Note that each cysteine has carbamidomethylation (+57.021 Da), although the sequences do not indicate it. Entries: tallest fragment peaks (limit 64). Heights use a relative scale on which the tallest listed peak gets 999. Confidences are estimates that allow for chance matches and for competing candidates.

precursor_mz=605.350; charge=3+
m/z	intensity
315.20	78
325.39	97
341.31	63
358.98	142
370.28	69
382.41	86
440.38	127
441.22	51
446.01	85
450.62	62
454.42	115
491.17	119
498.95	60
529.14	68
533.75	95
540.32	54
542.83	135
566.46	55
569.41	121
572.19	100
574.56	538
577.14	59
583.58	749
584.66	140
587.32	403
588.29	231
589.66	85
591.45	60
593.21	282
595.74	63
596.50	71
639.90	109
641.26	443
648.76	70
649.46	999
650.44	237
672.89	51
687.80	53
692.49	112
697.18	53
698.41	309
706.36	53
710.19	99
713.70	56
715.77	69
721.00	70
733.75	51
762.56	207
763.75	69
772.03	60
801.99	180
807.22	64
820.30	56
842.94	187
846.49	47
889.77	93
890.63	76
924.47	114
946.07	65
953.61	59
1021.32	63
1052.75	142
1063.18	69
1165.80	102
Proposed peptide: VLTRPMPEKLPTIYR
Match confidence: very likely
PTMs: none; Elemental formula: C83H140N22O21S; Calculated mass: 1813.0284 Da; Matched intensity: 41%; Bonds covered: 5 of 14; Order not shown by the fragments: V1-R4, P5-M6, P7-E8, P11-R15
Peak annotations:
315.20	78	n/a
325.39	97	y5²⁺
341.31	63	n/a
358.98	142	n/a
370.28	69	n/a
382.41	86	n/a
440.38	127	n/a
441.22	51	n/a
446.01	85	y7²⁺
450.62	62	n/a
454.42	115	n/a
491.17	119	n/a
498.95	60	n/a
529.14	68	n/a
533.75	95	n/a
540.32	54	n/a
542.83	135	n/a
566.46	55	n/a
569.41	121	n/a
572.19	100	n/a
574.56	538	b10-H2O²⁺
577.14	59	n/a
583.58	749	b10²⁺
584.66	140	n/a
587.32	403	n/a
588.29	231	n/a
589.66	85	n/a
591.45	60	n/a
593.21	282	n/a
595.74	63	n/a
596.50	71	n/a
639.90	109	n/a
641.26	443	n/a
648.76	70	n/a
649.46	999	y5
650.44	237	y5 M+1
672.89	51	y11²⁺
687.80	53	n/a
692.49	112	n/a
697.18	53	n/a
698.41	309	b6
706.36	53	n/a
710.19	99	n/a
713.70	56	n/a
715.77	69	n/a
721.00	70	n/a
733.75	51	n/a
762.56	207	y6
763.75	69	y6 M+1
772.03	60	n/a
801.99	180	n/a
807.22	64	n/a
820.30	56	n/a
842.94	187	n/a
846.49	47	n/a
889.77	93	n/a
890.63	76	n/a
924.47	114	b8
946.07	65	n/a
953.61	59	n/a
1021.32	63	n/a
1052.75	142	b9
1063.18	69	n/a
1165.80	102	b10

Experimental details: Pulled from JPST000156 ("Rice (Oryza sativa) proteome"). The sample originates from Oryza sativa. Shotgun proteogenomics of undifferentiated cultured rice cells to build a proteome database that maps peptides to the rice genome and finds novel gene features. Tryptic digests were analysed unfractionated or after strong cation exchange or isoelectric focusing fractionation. Sample details: material: undifferentiated cultured cells; extract: tryptic digest. The peptides come from proteins digested with trypsin. Instrument = LTQ Orbitrap. The fragment scans are low resolution (about ±0.5 m/z).